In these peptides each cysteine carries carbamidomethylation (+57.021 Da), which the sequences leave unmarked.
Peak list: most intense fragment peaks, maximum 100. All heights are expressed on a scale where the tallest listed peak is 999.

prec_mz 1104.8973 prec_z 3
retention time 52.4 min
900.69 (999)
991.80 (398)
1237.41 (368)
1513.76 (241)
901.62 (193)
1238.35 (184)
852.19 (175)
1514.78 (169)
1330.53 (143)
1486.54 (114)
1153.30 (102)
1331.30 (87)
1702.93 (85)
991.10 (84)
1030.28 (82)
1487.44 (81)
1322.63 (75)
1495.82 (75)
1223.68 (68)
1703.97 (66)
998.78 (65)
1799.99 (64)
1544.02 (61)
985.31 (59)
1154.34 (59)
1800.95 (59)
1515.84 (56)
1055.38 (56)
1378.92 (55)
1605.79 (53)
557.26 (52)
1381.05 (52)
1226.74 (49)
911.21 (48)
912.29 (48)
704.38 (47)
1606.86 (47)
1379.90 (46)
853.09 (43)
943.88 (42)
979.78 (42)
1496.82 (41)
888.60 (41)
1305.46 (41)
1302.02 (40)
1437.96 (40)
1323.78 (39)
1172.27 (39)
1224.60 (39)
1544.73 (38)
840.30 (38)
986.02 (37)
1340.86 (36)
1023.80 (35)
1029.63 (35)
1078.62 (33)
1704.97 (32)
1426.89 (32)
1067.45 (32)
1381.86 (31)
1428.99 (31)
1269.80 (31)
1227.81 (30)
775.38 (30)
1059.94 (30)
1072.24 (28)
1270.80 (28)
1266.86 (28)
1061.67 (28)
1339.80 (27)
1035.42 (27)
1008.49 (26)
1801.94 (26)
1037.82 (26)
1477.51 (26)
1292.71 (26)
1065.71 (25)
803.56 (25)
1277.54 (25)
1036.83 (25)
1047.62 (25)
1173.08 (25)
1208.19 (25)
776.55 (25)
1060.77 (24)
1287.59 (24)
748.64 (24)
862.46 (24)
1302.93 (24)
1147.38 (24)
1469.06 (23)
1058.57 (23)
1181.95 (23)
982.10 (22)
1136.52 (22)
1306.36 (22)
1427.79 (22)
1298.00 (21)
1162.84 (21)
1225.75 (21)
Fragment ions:
- y(5), 557.26
- y(6) +F, 704.38
- y(7) +A, 775.38
- y(8) +L, 888.60
- y(11) +STF, 1223.68
- y(15), 1605.79
- y(16) +P, 1702.93
- y(16)++, 852.19
- y(17) +P, 1799.99
- y(17)++, 900.69
- y(26)++, 1330.53
- y(29)++ +PNT, 1486.54
- b(8), 862.46
- b(13), 1339.80
- b(15) +SS, 1513.76
- y(11) iso1, 1224.60
- b(15) iso1, 1514.78
- y(15) iso1, 1606.86
- y(16) iso1, 1703.97
- y(17) iso1, 1800.95
Proposed peptide: ILDPNTGEPAPVLSSPPPADVSTFLAFPSPEK with a sodium ion in place of a proton (+21.982 Da); the site is not settled
Est. probability: 0.90
Alternative assignments: nothing close

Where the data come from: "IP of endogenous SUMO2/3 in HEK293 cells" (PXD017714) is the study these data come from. Biological source: Homo sapiens. Digestion of the proteins employed trypsin. Mass spectrometer: LTQ Orbitrap Elite. Fragmentation method: CID. Fragment tolerance: 0.5 m/z.